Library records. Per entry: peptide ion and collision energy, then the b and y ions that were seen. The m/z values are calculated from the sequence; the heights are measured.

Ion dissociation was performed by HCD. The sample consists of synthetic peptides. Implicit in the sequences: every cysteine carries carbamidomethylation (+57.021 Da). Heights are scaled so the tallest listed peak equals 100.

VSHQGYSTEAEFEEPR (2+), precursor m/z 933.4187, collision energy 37
272.17 (I=100) y2
1414.61 (I=54) y12
324.17 (I=27) b3
1194.53 (I=27) y10
1542.67 (I=26) y13
677.33 (I=20) y5
877.41 (I=20) y7
175.12 (I=13) y1
401.21 (I=13) y3
1006.45 (I=13) y8
1357.59 (I=13) y11
1107.50 (I=11) y9
806.37 (I=10) y6
509.25 (I=9) b5
530.26 (I=6) y4
452.23 (I=5) b4

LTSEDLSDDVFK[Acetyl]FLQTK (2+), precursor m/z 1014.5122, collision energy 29
1369.70 (I=100) y11
636.37 (I=76) y5
953.55 (I=68) y7
489.30 (I=66) y4
546.24 (I=42) b5
248.16 (I=41) y2
1282.67 (I=41) y10
806.48 (I=38) y6
376.22 (I=21) y3
215.14 (I=17) b2
1052.61 (I=15) y8
1597.81 (I=15) y13
659.32 (I=11) b6
147.11 (I=8) y1

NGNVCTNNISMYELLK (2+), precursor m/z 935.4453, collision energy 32
286.11 (I=100) b3
883.46 (I=73) y7
172.07 (I=58) b2
385.18 (I=48) b4
1485.71 (I=46) y12
1325.68 (I=34) y11
665.39 (I=29) y5
502.32 (I=26) y4
260.20 (I=25) y2
1224.63 (I=23) y10
373.28 (I=22) y3
147.11 (I=21) y1
796.43 (I=19) y6
996.54 (I=19) y8
1110.59 (I=18) y9
1584.78 (I=8) y13
545.21 (I=4) b5
987.43 (I=4) b9
874.35 (I=3) b8
646.26 (I=2) b6
760.30 (I=1) b7
792.89 (I=1) y13 2+

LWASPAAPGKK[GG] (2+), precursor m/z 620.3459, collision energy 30
543.32 (I=100) y4
782.45 (I=87) y7
300.17 (I=69) b2
940.52 (I=53) y9
869.48 (I=32) y8
371.21 (I=30) b3
614.36 (I=20) y5
391.73 (I=18) y7 2+
458.24 (I=11) b4
685.40 (I=11) y6
261.16 (I=9) y1
435.25 (I=7) y8 2+
389.25 (I=5) y2
446.27 (I=4) y3
563.80 (I=4) y10 2+
697.37 (I=4) b7

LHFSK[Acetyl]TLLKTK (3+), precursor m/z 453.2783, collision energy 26
554.34 (I=100) y9 2+
251.15 (I=57) b2
489.34 (I=36) y4
622.87 (I=36) y10 2+
480.81 (I=22) y8 2+
602.42 (I=22) y5
703.47 (I=22) y6
376.26 (I=14) y3
378.71 (I=13) b6 2+
756.40 (I=13) b6
248.16 (I=12) y2
147.11 (I=10) y1
398.22 (I=8) b3
437.29 (I=6) y7 2+
655.36 (I=6) b5
328.18 (I=5) b5 2+
245.17 (I=4) y4 2+
301.72 (I=4) y5 2+
485.25 (I=4) b4
869.49 (I=4) b7
873.58 (I=4) y7
960.61 (I=4) y8
555.84 (I=3) b9 2+
352.24 (I=2) y6 2+
606.36 (I=2) b10 2+
126.08 (I=1) b2 2+
982.57 (I=1) b8

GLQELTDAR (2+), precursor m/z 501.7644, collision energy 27
704.36 (I=100) y6
462.23 (I=70) y4
575.31 (I=65) y5
246.16 (I=61) y2
832.42 (I=50) y7
171.11 (I=37) b2
416.71 (I=26) y7 2+
299.17 (I=25) b3
361.18 (I=25) y3
428.21 (I=17) b4
288.16 (I=10) y5 2+
175.12 (I=6) y1
541.30 (I=5) b5
473.25 (I=2) y8 2+
642.35 (I=1) b6